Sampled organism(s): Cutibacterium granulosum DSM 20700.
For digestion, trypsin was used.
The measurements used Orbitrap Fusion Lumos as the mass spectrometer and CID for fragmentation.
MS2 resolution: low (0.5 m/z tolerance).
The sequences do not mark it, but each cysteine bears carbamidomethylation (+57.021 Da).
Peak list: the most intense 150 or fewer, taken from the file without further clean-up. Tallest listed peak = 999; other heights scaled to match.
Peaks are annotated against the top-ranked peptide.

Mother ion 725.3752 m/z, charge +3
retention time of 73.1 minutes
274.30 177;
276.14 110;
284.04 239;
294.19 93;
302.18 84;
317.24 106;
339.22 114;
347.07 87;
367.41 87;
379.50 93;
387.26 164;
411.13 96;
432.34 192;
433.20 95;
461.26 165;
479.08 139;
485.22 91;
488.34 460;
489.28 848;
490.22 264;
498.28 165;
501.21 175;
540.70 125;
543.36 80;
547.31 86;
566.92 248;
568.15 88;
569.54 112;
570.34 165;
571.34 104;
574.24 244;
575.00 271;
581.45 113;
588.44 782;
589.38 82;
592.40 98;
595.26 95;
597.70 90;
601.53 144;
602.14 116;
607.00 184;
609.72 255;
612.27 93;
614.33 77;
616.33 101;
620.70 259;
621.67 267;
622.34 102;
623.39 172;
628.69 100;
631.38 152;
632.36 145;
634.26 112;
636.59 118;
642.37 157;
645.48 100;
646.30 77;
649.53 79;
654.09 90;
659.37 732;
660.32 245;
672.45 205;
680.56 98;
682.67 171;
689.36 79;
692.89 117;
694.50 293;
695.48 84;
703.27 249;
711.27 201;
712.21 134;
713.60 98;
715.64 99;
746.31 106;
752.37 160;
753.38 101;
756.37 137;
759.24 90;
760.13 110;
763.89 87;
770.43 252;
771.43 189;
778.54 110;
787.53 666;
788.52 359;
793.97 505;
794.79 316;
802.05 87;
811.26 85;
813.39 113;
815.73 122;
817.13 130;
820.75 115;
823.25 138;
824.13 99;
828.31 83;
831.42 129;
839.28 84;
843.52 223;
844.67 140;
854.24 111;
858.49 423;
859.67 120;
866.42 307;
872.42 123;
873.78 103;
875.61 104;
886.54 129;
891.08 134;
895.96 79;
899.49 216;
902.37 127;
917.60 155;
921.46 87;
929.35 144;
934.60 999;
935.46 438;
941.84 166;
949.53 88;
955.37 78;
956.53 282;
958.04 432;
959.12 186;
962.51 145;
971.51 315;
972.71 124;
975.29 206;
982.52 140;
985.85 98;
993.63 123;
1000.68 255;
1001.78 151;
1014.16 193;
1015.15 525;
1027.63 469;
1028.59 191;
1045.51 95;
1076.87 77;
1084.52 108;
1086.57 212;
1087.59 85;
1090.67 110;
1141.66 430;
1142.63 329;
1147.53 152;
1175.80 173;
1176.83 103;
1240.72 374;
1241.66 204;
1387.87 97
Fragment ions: 317.24 y3; 432.34 y4; 489.28 y5; 588.44 y6; 659.37 y7; 787.53 y8; 934.60 y9; 1090.67 y11; 839.28 y17^2+; 367.41 b4; 498.28 b5; 770.43 b8; 956.53 b9; 1027.63 b10; 1141.66 b12; 1240.72 b13; 1387.87 b14; 793.97 b16^2+; 843.52 b17^2+; 958.04 b20^2+; 917.60 y9-17; 490.22 y5 iso1; 589.38 y6 iso1; 660.32 y7 iso1; 788.52 y8 iso1; 935.46 y9 iso1; 1028.59 b10 iso1; 1142.63 b12 iso1; 1241.66 b13 iso1
Top hit: IGPVMNSAWAGGVFQAVGDGLK
Est. probability: 0.99
Formula: C98H152N26O28S | Calculated mass: 2173.0990 Da | Share of listed intensity explained: 36% | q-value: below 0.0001 | Source protein: NADH-quinone oxidoreductase subunit H (nuoH, U1FBE8) | Species: Cutibacterium granulosum | Residues whose order the peaks leave open: I1-V4, N6-A8, L21-K22